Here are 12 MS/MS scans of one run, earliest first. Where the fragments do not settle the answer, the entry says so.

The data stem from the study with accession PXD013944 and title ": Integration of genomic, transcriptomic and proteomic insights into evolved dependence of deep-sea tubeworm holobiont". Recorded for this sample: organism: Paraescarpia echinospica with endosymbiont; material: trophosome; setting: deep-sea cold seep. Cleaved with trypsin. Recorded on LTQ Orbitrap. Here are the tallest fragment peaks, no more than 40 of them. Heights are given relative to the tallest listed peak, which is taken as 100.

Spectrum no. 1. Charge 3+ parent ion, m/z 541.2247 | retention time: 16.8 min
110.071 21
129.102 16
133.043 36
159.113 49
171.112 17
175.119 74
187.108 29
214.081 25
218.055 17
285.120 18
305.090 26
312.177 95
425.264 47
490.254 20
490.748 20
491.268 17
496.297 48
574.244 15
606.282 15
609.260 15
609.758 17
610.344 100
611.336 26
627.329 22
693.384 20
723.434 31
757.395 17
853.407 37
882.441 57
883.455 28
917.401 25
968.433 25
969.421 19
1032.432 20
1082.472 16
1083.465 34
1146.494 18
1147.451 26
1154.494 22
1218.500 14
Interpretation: VSGC[+57.0215]AN[+0.9840]DC[+57.0215]M[+15.9949]NAIHR
Probability correct: 80%
Alternative assignments: VSGC[+57.0215]ANDC[+57.0215]M[+15.9949]NAIHR isolated at M+1, probability 10%
Either deamidation, or the instrument picked a heavier isotope.
Peak annotations, taking the likeliest candidate:
ion	m/z
y1	175.119
y2	312.177
y3	425.264
y4	496.297
y5	610.344
y7	917.401
y8	1032.432
y9	1147.451
y9(2+)	574.244
y10	1218.500
y10(2+)	609.758
b2	187.108
y7-CH4SO	853.407
y8-CH4SO	968.433
y9-CH4SO	1083.465
y10-CH4SO	1154.494
a2	159.113
internal SGC[+57.0215]	305.090
H immonium	110.071
C(cam) immonium	133.043

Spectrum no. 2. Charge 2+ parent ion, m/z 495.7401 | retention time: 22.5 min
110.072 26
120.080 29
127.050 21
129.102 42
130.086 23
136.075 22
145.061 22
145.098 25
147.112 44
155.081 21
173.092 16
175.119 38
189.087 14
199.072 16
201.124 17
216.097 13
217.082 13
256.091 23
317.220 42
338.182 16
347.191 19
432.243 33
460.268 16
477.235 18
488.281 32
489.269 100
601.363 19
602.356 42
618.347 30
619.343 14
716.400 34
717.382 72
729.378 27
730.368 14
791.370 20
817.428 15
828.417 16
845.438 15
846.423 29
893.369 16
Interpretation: GSEDLGN[+0.9840]GLK
Probability correct: 99%
Bond coverage: 7 of 9
Order taken from the database: G1-S2, G8-L9
Peak annotations:
ion	m/z
y1	147.112
y3	317.220
y4	432.243
y5	489.269
y6	602.356
y7	717.382
y8	846.423
b2	145.061
y1-H2O	129.102
y1-NH3	130.086
y8-H2O	828.417
b2-H2O	127.050
b3-H2O	256.091
internal SE-CO	189.087
internal SE-H2O	199.072
internal SE	217.082

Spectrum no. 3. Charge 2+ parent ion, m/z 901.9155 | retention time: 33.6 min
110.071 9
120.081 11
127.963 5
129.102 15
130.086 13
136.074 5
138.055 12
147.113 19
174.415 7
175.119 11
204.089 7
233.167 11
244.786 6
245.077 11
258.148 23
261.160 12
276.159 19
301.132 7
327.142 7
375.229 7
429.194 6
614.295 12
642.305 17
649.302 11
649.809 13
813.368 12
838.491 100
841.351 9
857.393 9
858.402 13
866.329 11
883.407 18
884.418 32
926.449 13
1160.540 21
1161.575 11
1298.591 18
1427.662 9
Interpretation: FLDEHGNLQEDEVEK isolated at M+1
Probability correct: 99%
Bond coverage: 9 of 14
Order taken from the database: F1-L2, D3-E4, G6-N7, Q9-D11
Peak annotations:
ion	m/z
y1	147.113
y2	276.159
y3	375.229
y10	1160.540
y11(2+)	649.302
b2	261.160
b5	642.305
b7	813.368
b8	926.449
b11	1298.591
y1-NH3	130.086
y2-H2O	258.148
y7-H2O	858.402
a2	233.167
H immonium	110.071
F immonium	120.081
y11(2+)+i	649.809

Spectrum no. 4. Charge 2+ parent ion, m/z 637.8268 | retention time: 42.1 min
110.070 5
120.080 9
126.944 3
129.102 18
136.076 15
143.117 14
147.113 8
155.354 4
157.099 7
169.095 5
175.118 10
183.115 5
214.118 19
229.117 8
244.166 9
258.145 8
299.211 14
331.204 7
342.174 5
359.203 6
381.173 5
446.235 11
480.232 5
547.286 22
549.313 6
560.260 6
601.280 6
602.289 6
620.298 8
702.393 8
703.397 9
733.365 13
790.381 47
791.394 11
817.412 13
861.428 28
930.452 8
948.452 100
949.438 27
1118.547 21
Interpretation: GVGISAGWTSPSR
Probability correct: 99%
Bond coverage: 10 of 12
Cleavage: one end was not made by the enzyme
Order taken from the database: G1-V2, P11-S12
Peak annotations:
ion	m/z
y1	175.118
y3	359.203
y4	446.235
y5	547.286
y6	733.365
y7	790.381
y8	861.428
y9	948.452
y11	1118.547
b2	157.099
b3	214.118
y3-NH3	342.174
y9-H2O	930.452
a2	129.102
internal GIS	258.145

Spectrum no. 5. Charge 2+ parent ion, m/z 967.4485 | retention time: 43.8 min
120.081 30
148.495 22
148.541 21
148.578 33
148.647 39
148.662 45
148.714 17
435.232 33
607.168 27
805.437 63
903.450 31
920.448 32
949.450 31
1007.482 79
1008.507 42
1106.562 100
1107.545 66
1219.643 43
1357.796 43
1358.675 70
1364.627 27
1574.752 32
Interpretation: GEFGC[+57.0215]YIVSDGANKPYR isolated at M+1
Probability correct: 90%
Bond coverage: 6 of 16
Order taken from the database: G1-Y6, G11-K14, P15-R17
Peak annotations:
ion	m/z
y3	435.232
y7	805.437
y8	920.448
y9	1007.482
y10	1106.562
y11	1219.643
y8-NH3	903.450
F immonium	120.081

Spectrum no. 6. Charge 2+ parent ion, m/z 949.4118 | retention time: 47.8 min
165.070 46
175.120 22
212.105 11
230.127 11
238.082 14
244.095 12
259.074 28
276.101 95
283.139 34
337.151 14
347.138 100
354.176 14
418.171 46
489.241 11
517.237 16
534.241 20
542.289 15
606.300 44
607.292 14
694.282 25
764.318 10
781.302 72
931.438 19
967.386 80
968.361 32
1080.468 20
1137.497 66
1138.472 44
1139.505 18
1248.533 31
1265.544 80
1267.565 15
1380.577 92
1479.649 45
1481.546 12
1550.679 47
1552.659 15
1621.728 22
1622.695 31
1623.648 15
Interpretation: M[+15.9949]QAAVDQGLWSC[+57.0215]AQC[+57.0215]R isolated at M+1
Probability correct: 99%
Bond coverage: 12 of 15
Order taken from the database: M1-Q2, A13-C15
Peak annotations:
ion	m/z
y1	175.120
y4	534.241
y5	694.282
y6	781.302
y7	967.386
y8	1080.468
y9	1137.497
y10	1265.544
y11	1380.577
y12	1479.649
y13	1550.679
y14	1621.728
b2	276.101
b3	347.138
b4	418.171
b5	517.237
y10-NH3	1248.533
b2-CH4SO	212.105
b2-NH3	259.074
b3-CH4SO	283.139
b4-CH4SO	354.176

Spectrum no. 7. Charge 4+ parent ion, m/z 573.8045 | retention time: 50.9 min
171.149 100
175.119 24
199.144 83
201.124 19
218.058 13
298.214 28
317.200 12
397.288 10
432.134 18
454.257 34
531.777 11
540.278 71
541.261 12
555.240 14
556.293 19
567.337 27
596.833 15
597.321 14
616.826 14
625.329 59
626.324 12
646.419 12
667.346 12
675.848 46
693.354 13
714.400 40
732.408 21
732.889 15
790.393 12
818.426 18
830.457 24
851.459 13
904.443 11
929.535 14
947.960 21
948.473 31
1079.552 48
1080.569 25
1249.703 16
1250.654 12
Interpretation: VVVVSGDGDLTGIGGNHFIHAAR isolated at M+1
Probability correct: 99%
Bond coverage: 14 of 22
Order taken from the database: G6-D7, G8-D9, G12-I13, G14-N16, H20-A22
Peak annotations:
ion	m/z
y1	175.119
y4	454.257
y5	567.337
y6	714.400
y7	851.459
y10	1079.552
y10(2+)	540.278
y12(2+)	625.329
y13(2+)	675.848
y14(2+)	732.408
y16(2+)	818.426
y18(2+)	904.443
y19(2+)	947.960
b2	199.144
b3	298.214
b4	397.288
y8-NH3	948.473
y12-NH3(2+)	616.826
y13-NH3(2+)	667.346
a2	171.149

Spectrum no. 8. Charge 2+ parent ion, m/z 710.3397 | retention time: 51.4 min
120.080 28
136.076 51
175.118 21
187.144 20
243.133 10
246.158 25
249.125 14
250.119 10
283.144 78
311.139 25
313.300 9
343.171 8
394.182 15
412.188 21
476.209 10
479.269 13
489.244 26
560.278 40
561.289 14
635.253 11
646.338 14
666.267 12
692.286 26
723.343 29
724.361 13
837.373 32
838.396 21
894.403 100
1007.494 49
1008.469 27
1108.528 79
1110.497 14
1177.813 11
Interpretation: YFTLGNYAGGEAR isolated at M+1
Probability correct: 99%
Bond coverage: 9 of 12
Order taken from the database: Y1-F2, G9-E11
Peak annotations:
ion	m/z
y1	175.118
y2	246.158
y5	489.244
y6	560.278
y7	723.343
y8	837.373
y9	894.403
y10	1007.494
y11	1108.528
b2	311.139
b3	412.188
b3-H2O	394.182
a2	283.144
internal FT	249.125
F immonium	120.080
Y immonium	136.076

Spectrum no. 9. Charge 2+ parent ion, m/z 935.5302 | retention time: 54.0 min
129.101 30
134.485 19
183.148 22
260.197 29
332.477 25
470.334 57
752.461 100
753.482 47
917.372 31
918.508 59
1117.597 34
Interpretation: KFIEVGDTVQPGQPLLK isolated at M+1
Probability correct: 60%
Peak annotations:
ion	m/z
y2	260.197
y4	470.334
y7	752.461
b10	1117.597
y1-H2O	129.101

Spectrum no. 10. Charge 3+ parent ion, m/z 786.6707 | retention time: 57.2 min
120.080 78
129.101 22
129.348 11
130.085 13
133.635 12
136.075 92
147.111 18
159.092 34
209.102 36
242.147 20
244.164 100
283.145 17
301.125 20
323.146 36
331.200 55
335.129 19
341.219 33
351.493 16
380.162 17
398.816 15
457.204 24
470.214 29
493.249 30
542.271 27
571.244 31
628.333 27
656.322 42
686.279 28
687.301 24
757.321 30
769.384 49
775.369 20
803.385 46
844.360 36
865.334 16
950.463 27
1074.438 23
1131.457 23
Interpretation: AHNIGYFFYNGGGDSADTC[+57.0215]YK isolated at M+1
Probability correct: 95%
Bond coverage: 12 of 20
Order taken from the database: A1-H2, I4-G5, Y9-D14, C19-Y20
Peak annotations:
ion	m/z
y1	147.111
y3	470.214
y4	571.244
y5	686.279
y6	757.321
y7	844.360
b2	209.102
b3	323.146
b5	493.249
b6	656.322
b7	803.385
b8	950.463
y1-H2O	129.101
y1-NH3	130.085
y5-NH3(2+)	335.129
F immonium	120.080
Y immonium	136.075

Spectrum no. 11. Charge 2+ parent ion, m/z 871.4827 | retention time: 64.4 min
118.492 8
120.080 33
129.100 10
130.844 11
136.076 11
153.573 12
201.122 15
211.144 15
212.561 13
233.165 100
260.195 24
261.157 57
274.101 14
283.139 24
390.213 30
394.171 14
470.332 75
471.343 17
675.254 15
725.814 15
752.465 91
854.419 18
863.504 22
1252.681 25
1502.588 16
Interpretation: FIEVGDTVQPGQPLLK isolated at M+1
Probability correct: 90%
Bond coverage: 5 of 15
Order taken from the database: F1-I2, E3-V4, G5-Q9, P10-Q12, P13-L14, L15-K16
Peak annotations:
ion	m/z
y2	260.195
y4	470.332
y7	752.465
y12	1252.681
b2	261.157
y1-H2O	129.100
y8-NH3	863.504
a2	233.165
internal TV	201.122
internal PL	211.144
internal GDT	274.101
internal QPG	283.139
F immonium	120.080

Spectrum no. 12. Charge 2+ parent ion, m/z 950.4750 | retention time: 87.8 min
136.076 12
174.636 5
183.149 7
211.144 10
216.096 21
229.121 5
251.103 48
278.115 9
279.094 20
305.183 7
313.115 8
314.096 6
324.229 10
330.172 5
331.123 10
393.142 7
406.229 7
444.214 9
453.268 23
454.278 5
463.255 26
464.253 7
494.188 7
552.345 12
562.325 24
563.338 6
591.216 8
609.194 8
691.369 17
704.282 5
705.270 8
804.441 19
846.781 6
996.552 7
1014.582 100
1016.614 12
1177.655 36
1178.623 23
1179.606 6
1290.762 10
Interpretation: DYNTDLYPILEVGTSAK isolated at M+1
Probability correct: 99%
Bond coverage: 11 of 16
Order taken from the database: D1-Y2, D5-L6, P8-I9, S15-K17
Peak annotations:
ion	m/z
y3	305.183
y4	406.229
y5	463.255
y6	562.325
y7	691.369
y8	804.441
y10	1014.582
y11	1177.655
b2	279.094
b3	393.142
b4	494.188
b5-H2O	591.216
b6-H2O	704.282
b6-NH3	705.270
a2	251.103
internal PI-CO	183.149
internal PI	211.144
internal NT	216.096
internal YN	278.115
internal NTD-H2O	313.115
internal PIL	324.229
internal NTD	331.123
internal PILE	453.268
Y immonium	136.076